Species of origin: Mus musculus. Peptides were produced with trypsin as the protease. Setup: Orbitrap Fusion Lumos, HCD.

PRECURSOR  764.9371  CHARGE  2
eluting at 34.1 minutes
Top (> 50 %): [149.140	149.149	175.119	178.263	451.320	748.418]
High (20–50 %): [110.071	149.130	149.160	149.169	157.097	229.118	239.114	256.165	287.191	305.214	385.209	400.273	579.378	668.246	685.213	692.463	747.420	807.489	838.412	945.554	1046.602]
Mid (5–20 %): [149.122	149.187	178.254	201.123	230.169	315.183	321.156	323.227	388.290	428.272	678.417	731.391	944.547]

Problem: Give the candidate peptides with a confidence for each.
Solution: GVVEVTHDLQK(tmtpro)
Conf.: 99%

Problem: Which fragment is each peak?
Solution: 451.32 = y(1), 579.38 = y(2), 692.46 = y(3), 807.49 = y(4), 944.55 = y(5), 157.10 = b(2), 256.17 = b(3), 385.21 = b(4), 110.07 = imm H, 305.21 = tag ion

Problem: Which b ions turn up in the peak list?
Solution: b2, b3 and b4.

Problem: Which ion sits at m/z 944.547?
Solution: m/z 944.547, ion y(5), the last 5 residues (HDLQK), charge 1+.

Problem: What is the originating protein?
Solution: Serpin H1 (Serpinh1, P19324), residues 308 to 318.

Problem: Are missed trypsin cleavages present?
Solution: Zero missed sites.